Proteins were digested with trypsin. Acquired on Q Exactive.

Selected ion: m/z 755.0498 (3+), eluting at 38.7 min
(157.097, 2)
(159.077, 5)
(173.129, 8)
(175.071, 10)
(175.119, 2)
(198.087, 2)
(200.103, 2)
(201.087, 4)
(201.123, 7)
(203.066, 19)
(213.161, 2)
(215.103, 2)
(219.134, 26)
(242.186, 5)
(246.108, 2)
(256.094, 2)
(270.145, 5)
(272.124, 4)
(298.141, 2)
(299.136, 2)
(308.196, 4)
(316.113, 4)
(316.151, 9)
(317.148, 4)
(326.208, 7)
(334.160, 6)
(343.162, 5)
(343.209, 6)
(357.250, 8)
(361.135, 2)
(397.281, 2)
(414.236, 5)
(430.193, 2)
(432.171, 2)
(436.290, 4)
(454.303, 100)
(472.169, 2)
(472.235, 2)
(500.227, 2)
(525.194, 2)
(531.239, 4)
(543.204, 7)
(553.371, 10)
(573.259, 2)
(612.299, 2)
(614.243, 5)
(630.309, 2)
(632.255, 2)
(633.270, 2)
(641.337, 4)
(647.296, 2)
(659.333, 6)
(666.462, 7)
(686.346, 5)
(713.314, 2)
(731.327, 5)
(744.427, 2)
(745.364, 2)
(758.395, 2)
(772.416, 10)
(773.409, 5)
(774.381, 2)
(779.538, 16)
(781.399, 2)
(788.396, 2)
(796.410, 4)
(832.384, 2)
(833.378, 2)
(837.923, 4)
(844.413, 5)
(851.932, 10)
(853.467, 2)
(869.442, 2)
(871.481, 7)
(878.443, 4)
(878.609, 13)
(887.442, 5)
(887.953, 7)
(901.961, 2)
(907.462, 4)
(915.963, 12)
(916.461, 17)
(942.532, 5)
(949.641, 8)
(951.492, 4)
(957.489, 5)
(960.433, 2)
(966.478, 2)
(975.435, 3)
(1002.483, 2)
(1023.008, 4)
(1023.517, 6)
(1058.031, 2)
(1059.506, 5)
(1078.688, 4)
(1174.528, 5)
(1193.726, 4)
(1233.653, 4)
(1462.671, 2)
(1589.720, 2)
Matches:
  IKGDTGSLVAQYHFGQAGVDSL, 99%
Molecular formula: C100H155N27O33; Error: -0.2 ppm; Bonds covered: 12 of 21; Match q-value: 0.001; Cleavage: one end was not made by the enzyme; Order taken from the database: I1-K2, G3-D4, T5-S7, Q11-Y12, H13-Q16, S21-L22
Peak annotations:
219.13	y2
334.16	y3
242.19	b2
414.24	b4
659.33	b7
772.42	b8
871.48	b9
942.53	b10
1233.65	b12
851.93	b16²⁺
887.44	b17²⁺
915.96	b18²⁺
1023.01	b20²⁺
201.12	y2-H2O
316.15	y3-H2O
472.24	y5-H2O
837.92	y16-NH3²⁺
916.46	y18-H2O²⁺
1002.48	y20-H2O²⁺
641.34	b7-H2O
853.47	b9-H2O
878.44	b17-H2O²⁺
907.46	b18-NH3²⁺
744.43	a8
246.11	int(TGS)
272.12	int(GVD)
343.16	int(AGVD)
361.14	int(DTGS)
500.23	int(AQYH)
1023.52	b20²⁺ iso1